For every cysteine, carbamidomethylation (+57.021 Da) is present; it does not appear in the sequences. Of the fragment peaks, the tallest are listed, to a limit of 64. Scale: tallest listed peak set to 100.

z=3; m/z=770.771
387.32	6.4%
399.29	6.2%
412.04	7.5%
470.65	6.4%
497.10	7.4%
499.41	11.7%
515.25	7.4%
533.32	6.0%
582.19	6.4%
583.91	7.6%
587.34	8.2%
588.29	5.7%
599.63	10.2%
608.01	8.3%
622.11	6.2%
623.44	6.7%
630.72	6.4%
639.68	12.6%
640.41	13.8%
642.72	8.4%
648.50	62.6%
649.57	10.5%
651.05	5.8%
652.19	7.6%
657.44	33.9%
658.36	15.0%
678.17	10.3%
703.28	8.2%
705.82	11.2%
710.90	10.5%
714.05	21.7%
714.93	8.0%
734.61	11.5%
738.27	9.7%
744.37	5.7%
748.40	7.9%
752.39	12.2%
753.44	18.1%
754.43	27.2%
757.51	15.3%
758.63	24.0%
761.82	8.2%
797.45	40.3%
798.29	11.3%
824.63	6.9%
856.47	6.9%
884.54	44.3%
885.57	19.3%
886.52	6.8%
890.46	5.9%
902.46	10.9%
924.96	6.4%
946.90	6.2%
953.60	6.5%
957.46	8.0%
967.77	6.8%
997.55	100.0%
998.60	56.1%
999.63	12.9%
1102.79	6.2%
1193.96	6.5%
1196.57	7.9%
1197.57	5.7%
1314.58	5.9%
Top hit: EFGPQNVILDTVISPLTVVLR
Certainty: 0.90
Lower-ranked matches: -
Modified residues: none
Calculated mass: 2309.2995 Da
Bond coverage: 7 of 20
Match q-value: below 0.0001
Residues the ladder does not order: E1-D10, P15-L16, T17-V18, V19-R21
Peak assignments:
387.32: y3
399.29: y7^2+
499.41: y9^2+
587.34: y5
599.63: y11^2+
608.01: b11^2+
648.50: b12-18^2+
744.37: a7
748.40: b14-18^2+
754.43: b7-18
757.51: b14^2+
797.45: y7
798.29: y7 iso1
884.54: y8
953.60: b18-18^2+
997.55: y9
1196.57: b11-18
1197.57: b11-18 iso1

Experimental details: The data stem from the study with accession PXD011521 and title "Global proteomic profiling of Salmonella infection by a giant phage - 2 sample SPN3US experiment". The sample was digested using trypsin. Mass spectrometer used: LTQ Orbitrap Velos. Low-resolution MS/MS; allow 0.5 m/z on fragment masses.